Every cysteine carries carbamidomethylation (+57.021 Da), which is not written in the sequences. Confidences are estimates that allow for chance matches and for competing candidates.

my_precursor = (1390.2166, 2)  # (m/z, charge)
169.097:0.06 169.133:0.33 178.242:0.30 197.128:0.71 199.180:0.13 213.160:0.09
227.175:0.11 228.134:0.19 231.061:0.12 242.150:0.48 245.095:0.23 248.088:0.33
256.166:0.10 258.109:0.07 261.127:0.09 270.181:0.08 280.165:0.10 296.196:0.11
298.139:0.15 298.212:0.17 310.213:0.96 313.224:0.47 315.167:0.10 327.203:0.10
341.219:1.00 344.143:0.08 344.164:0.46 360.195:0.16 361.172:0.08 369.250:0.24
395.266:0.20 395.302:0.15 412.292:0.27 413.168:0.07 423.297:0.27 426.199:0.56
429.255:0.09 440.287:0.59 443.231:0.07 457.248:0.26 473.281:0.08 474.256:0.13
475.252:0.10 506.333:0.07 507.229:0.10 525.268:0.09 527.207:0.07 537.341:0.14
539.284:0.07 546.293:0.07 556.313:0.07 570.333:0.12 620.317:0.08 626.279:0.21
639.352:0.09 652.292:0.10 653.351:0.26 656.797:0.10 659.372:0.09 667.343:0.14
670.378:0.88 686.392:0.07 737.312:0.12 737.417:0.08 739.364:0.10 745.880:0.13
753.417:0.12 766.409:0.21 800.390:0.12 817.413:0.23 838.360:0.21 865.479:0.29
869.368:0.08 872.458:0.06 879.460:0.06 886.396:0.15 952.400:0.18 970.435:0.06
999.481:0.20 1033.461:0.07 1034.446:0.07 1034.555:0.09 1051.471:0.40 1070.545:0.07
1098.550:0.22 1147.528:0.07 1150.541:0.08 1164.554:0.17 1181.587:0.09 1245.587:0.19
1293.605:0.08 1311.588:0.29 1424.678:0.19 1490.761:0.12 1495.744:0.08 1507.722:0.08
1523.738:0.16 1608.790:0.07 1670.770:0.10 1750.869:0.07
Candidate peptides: {"AGLVVPAEQPEGENVLM[Oxidation]LVM[Oxidation]PVLLND": "99%"}
Molecular formula: C122H203N29O40S2
Calculated mass: 2778.4184 Da
Intensity explained: 54%
Bond coverage: 13 of 25
From protein: Beta sliding clamp (dnaN, A0A2D3N9J5)
Position in protein: 349-374
Measured neutral mass: 2778.419 Da
Marked peaks: y(2) (248.088) | y(3) (361.172) | y(4) (474.256) | y(6) (670.378) | y(7) (817.413) | b(3) (242.150) | b(4) (341.219) | b(5) (440.287) | b(6) (537.341) | b(8) (737.417) | b(9) (865.479) | b(15) (1490.761) | b(17) (1750.869) | y(2)-NH3 (231.061) | y(3)-NH3 (344.143) | y(6)-NH3 (653.351) | y(7)-CH4SO (753.417) | y(7)-NH3 (800.390) | a(4) (313.224) | a(5) (412.292) | int GLV (270.181) | int VVP (296.196) | int PAE (298.139) | int PVL (310.213) | int NVL (327.203) | int VM[Oxidation]P (344.164) | int VLM[Oxidation] (360.195) | int GLVV (369.250) | int PEGE (413.168) | int PVLL (423.297) | int PAEQ (426.199) | int VM[Oxidation]PV (443.231) | int LVM[Oxidation]P (457.248) | int VLM[Oxidation]L (473.281) | int M[Oxidation]LVM[Oxidation] (507.229) | int PEGEN (527.207) | int PEGENV (626.279) | int PAEQPE (652.292)

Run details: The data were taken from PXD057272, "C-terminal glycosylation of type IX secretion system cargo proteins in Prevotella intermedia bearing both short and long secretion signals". Sample: Prevotella intermedia ATCC 25611 = DSM 20706. Conditions of this sample: strain: ATCC 25611; medium: brain-heart infusion and tryptic soy broth with hemin, vitamin K and cysteine; time: 24 h growth. Protease used: trypsin. The data come from Orbitrap Fusion Lumos.